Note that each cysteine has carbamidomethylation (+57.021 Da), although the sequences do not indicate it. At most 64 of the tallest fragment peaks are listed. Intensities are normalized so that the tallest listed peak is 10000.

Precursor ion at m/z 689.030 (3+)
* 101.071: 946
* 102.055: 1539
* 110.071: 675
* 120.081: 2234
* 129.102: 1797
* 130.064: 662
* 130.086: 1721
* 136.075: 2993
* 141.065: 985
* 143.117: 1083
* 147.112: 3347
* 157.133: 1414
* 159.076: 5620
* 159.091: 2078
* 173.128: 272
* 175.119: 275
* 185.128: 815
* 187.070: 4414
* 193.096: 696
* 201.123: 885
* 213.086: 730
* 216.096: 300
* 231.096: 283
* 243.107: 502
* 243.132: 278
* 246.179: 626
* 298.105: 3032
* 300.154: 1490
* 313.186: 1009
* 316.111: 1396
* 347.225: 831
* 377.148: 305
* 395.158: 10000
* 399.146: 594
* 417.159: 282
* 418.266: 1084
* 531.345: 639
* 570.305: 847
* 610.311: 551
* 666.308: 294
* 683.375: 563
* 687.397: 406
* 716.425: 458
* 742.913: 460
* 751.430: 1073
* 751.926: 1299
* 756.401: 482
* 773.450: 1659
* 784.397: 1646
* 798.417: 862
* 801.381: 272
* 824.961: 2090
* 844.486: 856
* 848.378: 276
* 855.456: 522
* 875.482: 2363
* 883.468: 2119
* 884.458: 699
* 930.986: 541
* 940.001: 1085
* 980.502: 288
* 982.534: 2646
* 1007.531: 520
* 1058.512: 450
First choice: DAETFQRPIYAGNAIATVK
Certainty: confident, 99%
Formula: C92H145N25O29; Calculated monoisotopic mass: 2064.0640 Da; Share of listed intensity explained: 62%; Cleavages seen: 15 of 18; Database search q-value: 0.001; Protein's organism: Dictyostelium discoideum; Precursor neutral mass: 2064.068 Da
Peak labels:
101.07 → imm(Q)
102.06 → imm(E)
120.08 → imm(F)
129.10 → y1-H2O
130.09 → y1-NH3
136.08 → imm(Y)
147.11 → y1
157.13 → internal AI-CO
159.08 → a2
185.13 → internal AI
187.07 → b2
201.12 → y4-NH3++
213.09 → internal ET-H2O
231.10 → internal ET
243.11 → internal AGN
246.18 → y2
298.11 → b3-H2O
316.11 → b3
347.23 → y3
399.15 → b4-H2O
417.16 → b4
418.27 → y4
531.35 → y5
666.31 → b12-H2O++
687.40 → y13++
716.43 → y7
742.91 → y14-NH3++
751.43 → y14++
751.93 → y14++ iso1
773.45 → y8
824.96 → y15++
844.49 → y9
848.38 → b7
875.48 → y16++
930.99 → y17-H2O++
940.00 → y17++
1007.53 → y10
1058.51 → b9

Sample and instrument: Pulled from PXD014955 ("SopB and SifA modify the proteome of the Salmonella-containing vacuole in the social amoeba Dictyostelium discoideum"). Species in the dataset: Dictyostelium discoideum and Salmonella enterica subsp. enterica serovar Typhimurium str. 14028S. The study asks how the Salmonella Typhimurium effectors SopB and SifA remodel the Salmonella-containing vacuole in the amoeba Dictyostelium discoideum. Fractions enriched in the vacuoles were isolated from amoebae infected with wild-type, sopB or sifA bacteria and analysed by gel-fractionated shotgun proteomics. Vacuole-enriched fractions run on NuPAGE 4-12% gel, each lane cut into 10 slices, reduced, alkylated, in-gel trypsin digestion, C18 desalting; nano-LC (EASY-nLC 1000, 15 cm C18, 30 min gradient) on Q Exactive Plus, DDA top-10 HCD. Recorded for this sample: fraction: gel slice 7. Enzyme used for proteolysis: trypsin. Ion dissociation was performed by HCD.